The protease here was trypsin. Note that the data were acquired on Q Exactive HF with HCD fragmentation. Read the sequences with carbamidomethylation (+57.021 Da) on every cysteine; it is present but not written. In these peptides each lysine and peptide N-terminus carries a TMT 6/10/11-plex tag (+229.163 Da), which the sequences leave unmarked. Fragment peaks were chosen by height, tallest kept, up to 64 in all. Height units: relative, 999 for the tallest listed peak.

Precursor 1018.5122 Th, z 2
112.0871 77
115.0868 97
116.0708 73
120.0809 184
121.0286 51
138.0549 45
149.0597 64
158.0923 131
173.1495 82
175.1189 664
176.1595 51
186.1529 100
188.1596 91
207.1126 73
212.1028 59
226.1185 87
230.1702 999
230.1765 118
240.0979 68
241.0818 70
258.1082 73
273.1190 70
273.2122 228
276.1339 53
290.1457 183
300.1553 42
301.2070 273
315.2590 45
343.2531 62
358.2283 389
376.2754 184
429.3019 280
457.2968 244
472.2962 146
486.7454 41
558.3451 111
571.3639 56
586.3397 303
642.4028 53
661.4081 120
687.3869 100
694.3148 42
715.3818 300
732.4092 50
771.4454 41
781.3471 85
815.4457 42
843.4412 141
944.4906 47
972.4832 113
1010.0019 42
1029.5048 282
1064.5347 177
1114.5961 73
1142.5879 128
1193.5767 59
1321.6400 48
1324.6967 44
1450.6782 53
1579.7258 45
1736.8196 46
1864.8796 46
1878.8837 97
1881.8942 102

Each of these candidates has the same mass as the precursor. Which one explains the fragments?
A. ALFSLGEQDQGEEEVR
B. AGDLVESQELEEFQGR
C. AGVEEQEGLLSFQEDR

AGVEEQEGLLSFQEDR, choice C.

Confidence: high, 99%
Ions assigned: 175.1189 y1 +R, 290.1457 y2 +D, 694.3148 y5 +FQE, 781.3471 y6 +S, 1064.5347 y9 +GLL, 1193.5767 y10 +E, 1321.6400 y11 +Q, 1450.6782 y12 +E, 1579.7258 y13 +E, 301.2070 b1 +A, 358.2283 b2 +G, 457.2968 b3 +V, 586.3397 b4 +E, 715.3818 b5 +E, 843.4412 b6 +Q, 972.4832 b7 +E, 1029.5048 b8 +G, 1142.5879 b9 +L, 158.0923 y1-NH3, 273.1190 y2-NH3, 1324.6967 b11-H2O, 273.2122 a1, 429.3019 a3, 558.3451 a4, 687.3869 a5, 815.4457 a6, 944.4906 a7, 1114.5961 a9, 1010.0019 precursor-NH3(2+), 240.0979 internal EQ-H2O, 258.1082 internal EQ, 276.1339 internal FQ, 300.1553 internal EGL, 112.0871 immonium R-NH3, 120.0809 immonium F, 230.1702 tag ion